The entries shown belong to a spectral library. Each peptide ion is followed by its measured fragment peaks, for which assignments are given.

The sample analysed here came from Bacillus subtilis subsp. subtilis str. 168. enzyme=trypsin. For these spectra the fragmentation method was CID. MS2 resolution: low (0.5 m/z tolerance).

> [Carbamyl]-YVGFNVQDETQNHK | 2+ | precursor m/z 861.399
363.2 4 = b3
398.2 3 = y3
418.2 3
517.4 3
606.8 4 = y10++
627.4 7 = y5
680.5 6 = y11++
700.5 6
708.9 21 = y12++
723.4 7 = b6
749.3 3
750.0 9
756.5 10 = y6
758.5 44 = y13++
760.3 3
768.2 3
808.9 4
818.4 9
822.2 3
830.7 6
831.6 8
835.7 3
840.0 100
841.1 3
843.6 11
844.5 14
852.3 3
871.4 6 = y7
981.5 4 = y8-H2O
982.5 7 = y8-NH3
999.5 13 = y8
1000.5 4 = y8 isotope
1098.7 7 = y9
1099.6 3 = y9 isotope
1120.5 3
1195.6 2 = y10-NH3
1212.6 10 = y10
1213.6 3 = y10 isotope
1360.0 2
1416.7 5 = y12
ID confidence: 90%